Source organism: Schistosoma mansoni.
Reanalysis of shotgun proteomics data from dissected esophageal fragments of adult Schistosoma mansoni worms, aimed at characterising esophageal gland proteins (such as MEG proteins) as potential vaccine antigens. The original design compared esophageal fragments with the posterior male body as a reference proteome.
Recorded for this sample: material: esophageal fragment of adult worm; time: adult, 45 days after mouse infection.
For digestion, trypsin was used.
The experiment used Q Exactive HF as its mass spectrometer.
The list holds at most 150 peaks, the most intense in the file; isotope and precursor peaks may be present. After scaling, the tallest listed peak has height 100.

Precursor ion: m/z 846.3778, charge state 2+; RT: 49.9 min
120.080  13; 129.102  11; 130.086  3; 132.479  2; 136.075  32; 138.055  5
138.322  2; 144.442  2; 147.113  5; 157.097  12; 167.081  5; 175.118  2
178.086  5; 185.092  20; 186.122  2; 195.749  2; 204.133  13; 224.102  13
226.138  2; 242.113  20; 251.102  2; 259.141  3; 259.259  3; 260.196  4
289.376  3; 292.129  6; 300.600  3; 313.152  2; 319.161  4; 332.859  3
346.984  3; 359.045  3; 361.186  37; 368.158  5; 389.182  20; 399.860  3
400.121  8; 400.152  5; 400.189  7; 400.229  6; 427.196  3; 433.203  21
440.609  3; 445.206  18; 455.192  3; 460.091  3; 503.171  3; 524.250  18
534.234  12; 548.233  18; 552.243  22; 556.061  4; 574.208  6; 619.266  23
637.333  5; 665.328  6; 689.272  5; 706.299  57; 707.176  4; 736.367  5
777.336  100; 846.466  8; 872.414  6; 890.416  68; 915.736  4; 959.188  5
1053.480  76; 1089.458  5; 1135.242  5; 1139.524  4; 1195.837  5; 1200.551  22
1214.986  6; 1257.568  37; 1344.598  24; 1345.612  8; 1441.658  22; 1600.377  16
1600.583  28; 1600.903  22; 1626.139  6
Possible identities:
1. YSPSGFYIASADNN[Deamidated]GK - 0.99
Modifications: deamidation on N14
Chemical formula: C75H106N18O27
Monoisotopic mass: 1690.7475 Da
Precursor mass error: -3.8 ppm
Intensity explained: 69%
Bond coverage: 14 of 15
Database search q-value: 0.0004
Source protein: WD-repeat protein, putative (A0A3Q0KHR2)
Neutral mass: 1690.741 Da
Peak identities: Imm-F 120.080; y1-H2O 129.102; y1-NH3 130.086; Imm-Y 136.075; y1 147.113; int SP-CO 157.097; int SP-H2O 167.081; int SP 185.092; y2-H2O 186.122; y2 204.133; int PSG-H2O 224.102; int PSG 242.113; b2 251.102; int SGF 292.129; y3 319.161; int GFY 368.158; int PSGF 389.182; y4 433.203; int SGFY 455.192; y5 548.233; int PSGFY 552.243; y6 619.266; int PSGFYI 665.328; y7-NH3 689.272; y7 706.299; y8 777.336; y9-H2O 872.414; y9 890.416; y10 1053.480; y11 1200.551; y12 1257.568; y13 1344.598; y13 13C 1345.612; y14 1441.658